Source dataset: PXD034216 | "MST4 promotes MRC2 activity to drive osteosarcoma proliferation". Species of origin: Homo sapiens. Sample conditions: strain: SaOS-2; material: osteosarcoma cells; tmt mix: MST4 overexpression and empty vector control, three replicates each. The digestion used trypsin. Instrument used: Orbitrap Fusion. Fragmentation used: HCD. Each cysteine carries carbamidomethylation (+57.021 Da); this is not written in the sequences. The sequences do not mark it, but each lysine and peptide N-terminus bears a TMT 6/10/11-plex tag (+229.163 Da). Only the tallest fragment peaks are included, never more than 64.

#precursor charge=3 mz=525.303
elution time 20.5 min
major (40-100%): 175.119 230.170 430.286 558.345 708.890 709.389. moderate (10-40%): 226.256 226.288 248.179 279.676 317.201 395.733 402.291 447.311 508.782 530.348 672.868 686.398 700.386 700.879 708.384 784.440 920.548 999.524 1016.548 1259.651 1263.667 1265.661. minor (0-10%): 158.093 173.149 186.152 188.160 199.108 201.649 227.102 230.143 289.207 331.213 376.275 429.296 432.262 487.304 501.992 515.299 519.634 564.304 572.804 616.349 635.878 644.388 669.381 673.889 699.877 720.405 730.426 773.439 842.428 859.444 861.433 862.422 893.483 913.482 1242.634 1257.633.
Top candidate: SIQPEEKER [99%]
Molecular formula: C62[13C]8H118N16[15N]2O22
Theoretical neutral mass: 1572.8877 Da
Cleavages seen: 7 of 8
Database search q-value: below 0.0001
From protein: L-aminoadipate-semialdehyde dehydrogenase-phosphopantetheinyl transferase (AASDHPPT, Q9NRN7)
Protein positions: 39-47
Precursor neutral mass: 1572.887 Da
Stretches of unproven order: P4-E5
Fragment assignments: 158.093 -> y1-NH3; 175.119 -> y1; 199.108 -> int PE-CO; 227.102 -> int PE; 230.170 -> cleaved tag; 289.207 -> a1; 317.201 -> b1; 331.213 -> y3^2; 395.733 -> y4^2; 402.291 -> a2; 430.286 -> b2; 487.304 -> int EK; 508.782 -> y6^2; 530.348 -> a3; 558.345 -> b3; 564.304 -> y7-NH3^2; 572.804 -> y7^2; 616.349 -> int EEK; 635.878 -> b7^2; 644.388 -> y3-NH3; 773.439 -> y4-NH3; 784.440 -> b5; 913.482 -> b6; 999.524 -> y6-NH3; 1016.548 -> y6